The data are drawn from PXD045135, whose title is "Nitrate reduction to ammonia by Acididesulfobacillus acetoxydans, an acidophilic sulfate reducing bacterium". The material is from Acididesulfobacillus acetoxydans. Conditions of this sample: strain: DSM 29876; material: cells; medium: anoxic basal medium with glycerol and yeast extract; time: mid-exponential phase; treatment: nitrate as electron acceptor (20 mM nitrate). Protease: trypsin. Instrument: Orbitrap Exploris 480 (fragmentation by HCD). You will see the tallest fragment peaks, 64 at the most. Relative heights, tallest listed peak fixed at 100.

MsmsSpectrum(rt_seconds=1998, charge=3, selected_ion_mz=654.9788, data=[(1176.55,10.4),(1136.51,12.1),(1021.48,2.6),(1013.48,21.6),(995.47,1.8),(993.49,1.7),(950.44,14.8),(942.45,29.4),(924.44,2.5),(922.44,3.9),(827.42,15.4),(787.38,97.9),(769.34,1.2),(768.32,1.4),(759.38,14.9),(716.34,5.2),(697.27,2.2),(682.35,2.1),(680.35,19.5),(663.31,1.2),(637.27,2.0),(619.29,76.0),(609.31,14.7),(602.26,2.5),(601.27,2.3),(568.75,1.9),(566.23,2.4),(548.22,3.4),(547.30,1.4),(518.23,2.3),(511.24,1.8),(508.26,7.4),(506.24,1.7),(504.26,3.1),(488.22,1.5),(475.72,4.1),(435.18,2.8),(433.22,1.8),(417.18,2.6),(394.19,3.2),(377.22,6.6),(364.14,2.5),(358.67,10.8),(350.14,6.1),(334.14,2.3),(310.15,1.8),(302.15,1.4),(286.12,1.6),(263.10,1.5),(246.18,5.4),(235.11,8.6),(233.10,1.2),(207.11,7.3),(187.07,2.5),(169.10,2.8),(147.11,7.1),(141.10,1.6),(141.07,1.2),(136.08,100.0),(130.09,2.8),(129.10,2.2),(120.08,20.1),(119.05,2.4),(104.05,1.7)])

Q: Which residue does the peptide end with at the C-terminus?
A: Lysine (K)

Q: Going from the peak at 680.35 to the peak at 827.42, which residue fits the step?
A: The two peaks differ by 147.07; this matches phenylalanine (F), residue mass 147.07.

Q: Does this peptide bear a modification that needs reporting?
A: None to report.

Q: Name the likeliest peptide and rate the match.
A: RFEADPAYADFATMMVK
ID confidence: very high, 99%

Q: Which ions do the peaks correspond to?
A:
- 136.08: imm Y
- 787.38: b7
- 619.29: b5
- 942.45: y8
- 1013.48: y9
- 120.08: imm F
- 680.35: y6
- 827.42: y7
- 759.38: a7
- 950.44: b8
- 609.31: y5
- 1136.51: b10
- 358.67: b6++
- 1176.55: y10
- 235.11: internal AY
- 508.26: y4
- 207.11: internal AY-CO
- 147.11: y1
- 377.22: y3
- 350.14: internal YAD
- 246.18: y2
- 716.34: b6
- 475.72: b8++
- 922.44: a8
- 394.19: b7++
- 504.26: b4
- 169.10: internal PA
- 130.09: y1-NH3
- 1021.48: b9
- 187.07: internal AD
- 924.44: y8-H2O
- 364.14: internal TMM
- 602.26: b5-NH3
- 601.27: b5-H2O
- 334.14: internal ADF
- 518.23: internal PAYAD
- 129.10: y1-H2O
- 568.75: b10++
- 995.47: y9-H2O
- 310.15: b5++
- 433.22: b3
- 511.24: b9++
- 104.05: imm M
- 141.10: internal PA-CO
- 233.10: internal TM

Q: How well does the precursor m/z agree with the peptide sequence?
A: Calculated m/z: 654.9745; error: +6.6 ppm.

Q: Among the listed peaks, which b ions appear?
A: b3, b4, b5, b6, b7, b8, b9 and b10.